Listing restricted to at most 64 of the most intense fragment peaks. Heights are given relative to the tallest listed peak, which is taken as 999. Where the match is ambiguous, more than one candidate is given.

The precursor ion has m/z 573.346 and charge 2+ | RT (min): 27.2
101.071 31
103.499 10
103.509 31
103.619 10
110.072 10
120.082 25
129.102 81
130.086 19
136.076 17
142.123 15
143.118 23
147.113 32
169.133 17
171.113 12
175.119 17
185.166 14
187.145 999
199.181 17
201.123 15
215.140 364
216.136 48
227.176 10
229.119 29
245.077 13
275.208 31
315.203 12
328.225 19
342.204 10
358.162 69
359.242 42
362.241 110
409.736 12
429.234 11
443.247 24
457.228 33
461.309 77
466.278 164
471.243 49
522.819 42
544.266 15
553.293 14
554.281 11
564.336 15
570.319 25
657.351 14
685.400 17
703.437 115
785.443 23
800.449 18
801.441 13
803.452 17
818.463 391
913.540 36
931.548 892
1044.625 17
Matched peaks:
187.145  a2
931.548  y8
818.463  y7
215.140  b2
466.278  y8++
703.437  y6
362.241  y3
129.102  y1-H2O
461.309  y4
358.162  int. IDE
471.243  int. IIDE
216.136  int. SK
522.819  y9++
913.540  y8-H2O
457.228  int. DEIV
147.113  y1
275.208  y2
229.119  int. ID
443.247  b4
130.086  y1-NH3
328.225  b3
800.449  y7-H2O
199.181  int. II-CO
1044.625  y9
564.336  prec-H2O++
201.123  int. ID-CO
245.077  int. DE
801.441  y7-NH3
315.203  int. VSK
409.736  y7++
554.281  b5-H2O
429.234  int. EIVS
342.204  int. IID
227.176  int. II
Assignment: TIIDEIVSKK
Assignment confidence: 99%
Formula: C51H92N12O17; Theoretical neutral mass: 1144.6703 Da; Explained intensity: 90%; Bond coverage: 8 of 9; Source protein: AMP phosphorylase (MMP0327, Q6M0E4); Organism: Methanococcus maripaludis; Measured neutral mass: 1144.677 Da

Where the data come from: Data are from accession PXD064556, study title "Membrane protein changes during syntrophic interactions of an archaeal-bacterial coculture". Species in the dataset: Nitratidesulfovibrio vulgaris str. Hildenborough and Methanococcus maripaludis S2. Experimental condition: treatment: monoculture; material: whole cells; medium: CCMA medium, anaerobic, 37 °C; time: stationary phase. The protein sample was treated with trypsin for digestion. Which instrument and fragmentation? Orbitrap Exploris 480 and HCD.